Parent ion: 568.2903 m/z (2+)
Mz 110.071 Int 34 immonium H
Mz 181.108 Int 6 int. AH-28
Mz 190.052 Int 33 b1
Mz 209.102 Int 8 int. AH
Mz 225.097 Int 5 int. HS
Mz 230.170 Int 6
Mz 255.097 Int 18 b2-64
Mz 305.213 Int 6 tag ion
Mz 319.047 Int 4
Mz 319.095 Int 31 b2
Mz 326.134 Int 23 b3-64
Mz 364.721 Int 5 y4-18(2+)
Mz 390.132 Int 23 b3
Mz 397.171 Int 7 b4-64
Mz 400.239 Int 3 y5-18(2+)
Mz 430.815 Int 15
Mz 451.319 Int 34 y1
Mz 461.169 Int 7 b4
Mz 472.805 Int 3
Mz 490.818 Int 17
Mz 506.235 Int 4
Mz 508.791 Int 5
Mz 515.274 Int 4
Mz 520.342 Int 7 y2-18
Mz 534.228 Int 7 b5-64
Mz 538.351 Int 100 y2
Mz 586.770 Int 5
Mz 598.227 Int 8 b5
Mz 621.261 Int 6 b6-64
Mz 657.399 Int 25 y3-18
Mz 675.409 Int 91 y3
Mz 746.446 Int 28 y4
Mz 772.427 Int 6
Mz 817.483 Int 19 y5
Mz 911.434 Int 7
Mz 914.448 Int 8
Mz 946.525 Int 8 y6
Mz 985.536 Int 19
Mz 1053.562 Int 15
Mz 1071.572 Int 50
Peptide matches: {"[Acetyl]-M[Oxidation]EAAHSK[TMTpro]": 0.99}
Mass error: -0.3 ppm | Share of listed intensity explained: 76% | Source protein: Sarcoplasmic/endoplasmic reticulum calcium ATPase 1 (Atp2a1, Q8R429) | Residues: 1-7 | Residues the ladder does not order: none

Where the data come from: The analysed material came from Mus musculus. The digest was prepared with trypsin. Instrument for these spectra: Orbitrap Fusion Lumos.